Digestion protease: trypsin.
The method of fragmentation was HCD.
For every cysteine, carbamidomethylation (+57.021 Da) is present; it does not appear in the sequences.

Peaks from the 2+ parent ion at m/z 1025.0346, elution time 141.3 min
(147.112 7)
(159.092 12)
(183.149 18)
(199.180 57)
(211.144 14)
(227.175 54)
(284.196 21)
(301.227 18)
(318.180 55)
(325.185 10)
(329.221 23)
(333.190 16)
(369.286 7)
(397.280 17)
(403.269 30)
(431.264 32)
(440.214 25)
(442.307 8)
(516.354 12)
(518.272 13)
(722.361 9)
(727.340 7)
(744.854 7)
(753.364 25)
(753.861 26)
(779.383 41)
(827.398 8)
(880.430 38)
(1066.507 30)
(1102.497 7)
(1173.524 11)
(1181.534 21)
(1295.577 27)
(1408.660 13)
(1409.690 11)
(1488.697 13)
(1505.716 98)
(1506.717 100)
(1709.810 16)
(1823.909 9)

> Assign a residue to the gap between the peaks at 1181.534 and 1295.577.
The match is asparagine (N): gap 114.043, residue mass 114.043.

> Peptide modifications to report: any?
No, none.

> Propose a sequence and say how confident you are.
1. LILGFPLNDWTGGFNAWK | 99%

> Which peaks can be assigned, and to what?
y1: 147.11
y2: 333.19
y4: 518.27
y6: 722.36
y7: 779.38
y8: 880.43
y9: 1066.51
y10: 1181.53
y11: 1295.58
y12: 1408.66
y13: 1505.72
y13++: 753.36
y15: 1709.81
b2: 227.18
b4: 397.28
y13-NH3: 1488.70
y13-NH3++: 744.85
a2: 199.18
a4: 369.29
int(PL-CO): 183.15
int(PL): 211.14
int(ILG): 284.20
int(LGF): 318.18
int(PLN): 325.19
int(ILGF): 431.26
int(PLND): 440.21
int(PLNDWT): 727.34
W immonium: 159.09
y13++ M+1: 753.86
y13 M+1: 1506.72